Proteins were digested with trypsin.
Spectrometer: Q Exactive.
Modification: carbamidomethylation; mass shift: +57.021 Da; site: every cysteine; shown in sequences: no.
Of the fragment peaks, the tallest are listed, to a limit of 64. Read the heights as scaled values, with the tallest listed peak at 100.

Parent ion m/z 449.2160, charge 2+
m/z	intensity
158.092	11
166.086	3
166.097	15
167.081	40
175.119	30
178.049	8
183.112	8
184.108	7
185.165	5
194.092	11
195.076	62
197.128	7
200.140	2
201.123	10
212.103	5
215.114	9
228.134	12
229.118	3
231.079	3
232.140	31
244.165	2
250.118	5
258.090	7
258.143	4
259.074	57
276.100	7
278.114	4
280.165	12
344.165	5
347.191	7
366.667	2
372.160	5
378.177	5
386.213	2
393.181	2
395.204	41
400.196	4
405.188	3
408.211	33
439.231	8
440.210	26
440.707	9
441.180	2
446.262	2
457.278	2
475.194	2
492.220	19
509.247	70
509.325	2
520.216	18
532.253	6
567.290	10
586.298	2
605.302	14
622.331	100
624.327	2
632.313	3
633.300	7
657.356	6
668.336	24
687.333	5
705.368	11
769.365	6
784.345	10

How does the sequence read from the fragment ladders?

At charge 2+, a precursor m/z of 449.2160 gives a neutral mass of 896.417 Da.

Beginning at water plus a proton (19.018), read the y ions from the C-terminus:
y1 175.119: +156.101 = R
y2 232.140: +57.021 = G
y3 395.204: +163.064 = Y
y4 509.247: +114.043 = N
y5 622.331: +113.084 = L/I
y6 769.365: +147.034 = M(+15.99)
From the final y ion to the whole peptide (MH+): 128.06 = Q

The peptide QM[+15.9949]LNYGR is the match, with a theoretical mass of 896.417 Da. Caveat: nothing in these steps tells L from I.

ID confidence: confident
Assigned peaks:
m/z 622.331: y5
m/z 509.247: y4
m/z 259.074: b2-NH3
m/z 395.204: y3
m/z 232.140: y2
m/z 175.119: y1
m/z 440.210: p-H2O^2
m/z 492.220: y4-NH3
m/z 605.302: y5-NH3
m/z 228.134: internal LN
m/z 158.092: y1-NH3
m/z 705.368: y6-CH4SO
m/z 215.114: y2-NH3
m/z 440.707: p-NH3^2
m/z 439.231: b4-CH4SO
m/z 276.100: b2
m/z 258.090: b2-H2O
m/z 769.365: y6
m/z 250.118: internal NY-CO
m/z 378.177: y3-NH3
m/z 212.103: b2-CH4SO
m/z 372.160: b3-NH3
m/z 278.114: internal NY
m/z 200.140: internal LN-CO